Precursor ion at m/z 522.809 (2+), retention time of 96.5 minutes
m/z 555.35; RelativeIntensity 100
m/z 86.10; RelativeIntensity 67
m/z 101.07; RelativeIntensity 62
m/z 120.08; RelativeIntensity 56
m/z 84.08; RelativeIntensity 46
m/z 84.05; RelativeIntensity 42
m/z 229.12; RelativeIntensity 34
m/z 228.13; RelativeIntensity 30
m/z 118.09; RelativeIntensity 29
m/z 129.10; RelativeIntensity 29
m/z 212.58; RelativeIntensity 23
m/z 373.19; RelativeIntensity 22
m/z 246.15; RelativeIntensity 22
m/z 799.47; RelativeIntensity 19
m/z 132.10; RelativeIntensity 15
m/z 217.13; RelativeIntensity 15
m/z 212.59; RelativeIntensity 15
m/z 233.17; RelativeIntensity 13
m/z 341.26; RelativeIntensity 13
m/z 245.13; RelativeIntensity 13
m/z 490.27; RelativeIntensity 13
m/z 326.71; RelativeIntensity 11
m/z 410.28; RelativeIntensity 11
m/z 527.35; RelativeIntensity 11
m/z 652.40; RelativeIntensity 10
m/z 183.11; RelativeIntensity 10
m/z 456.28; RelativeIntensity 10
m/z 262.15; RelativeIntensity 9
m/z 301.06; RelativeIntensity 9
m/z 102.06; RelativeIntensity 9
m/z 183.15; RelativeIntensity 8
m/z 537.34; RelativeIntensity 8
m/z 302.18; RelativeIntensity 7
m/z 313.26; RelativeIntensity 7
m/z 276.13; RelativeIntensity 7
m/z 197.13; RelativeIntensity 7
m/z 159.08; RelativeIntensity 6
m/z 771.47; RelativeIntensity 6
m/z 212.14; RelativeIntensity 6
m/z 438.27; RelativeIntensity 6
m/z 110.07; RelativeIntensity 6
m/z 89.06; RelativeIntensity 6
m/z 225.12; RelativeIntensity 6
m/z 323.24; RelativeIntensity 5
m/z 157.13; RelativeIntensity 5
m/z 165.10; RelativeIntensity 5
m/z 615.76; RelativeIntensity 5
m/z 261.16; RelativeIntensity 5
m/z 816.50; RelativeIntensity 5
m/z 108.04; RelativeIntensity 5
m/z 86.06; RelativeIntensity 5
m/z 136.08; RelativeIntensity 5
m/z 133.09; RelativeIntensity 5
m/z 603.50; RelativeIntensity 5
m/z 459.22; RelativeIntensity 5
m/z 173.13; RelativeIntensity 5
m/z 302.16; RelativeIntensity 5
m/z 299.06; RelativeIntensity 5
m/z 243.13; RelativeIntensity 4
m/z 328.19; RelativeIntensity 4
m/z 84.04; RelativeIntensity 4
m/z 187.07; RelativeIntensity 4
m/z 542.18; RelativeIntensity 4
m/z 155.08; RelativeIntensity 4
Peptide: KLVDVPFQV, probability 0.99
Mods: none
Share of listed intensity explained: 71%
Taxon: Homo sapiens
Order not shown by the fragments: K1-V3
What each peak is: [(118.09, "y1+"), (246.15, "y2+"), (490.27, "y4+"), (341.26, "b3+"), (456.28, "b4+"), (555.35, "b5+"), (652.40, "b6+"), (326.71, "b6++"), (799.47, "b7+"), (228.13, "y2-H2O+"), (229.12, "y2-NH3+"), (323.24, "b3-H2O+"), (438.27, "b4-H2O+"), (537.34, "b5-H2O+"), (313.26, "a3+"), (527.35, "a5+"), (771.47, "a7+"), (197.13, "int VP"), (217.13, "int PF-CO"), (245.13, "int PF"), (276.13, "int FQ"), (328.19, "int LVD"), (373.19, "int PFQ"), (459.22, "int DVPF"), (84.05, "imm(Q-NH3)"), (84.08, "imm(K-NH3)"), (86.10, "imm(L/I)"), (101.07, "imm(Q)"), (120.08, "imm(F)")]

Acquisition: Sample from Homo sapiens. Experimental condition: strain: HAP1; material: cultured cells; extract: HLA class I immunopeptides (W6/32 immunoprecipitation). Protease treatment was omitted before the peptides were measured. Instrument used: Q Exactive HF. Fragmentation used: HCD.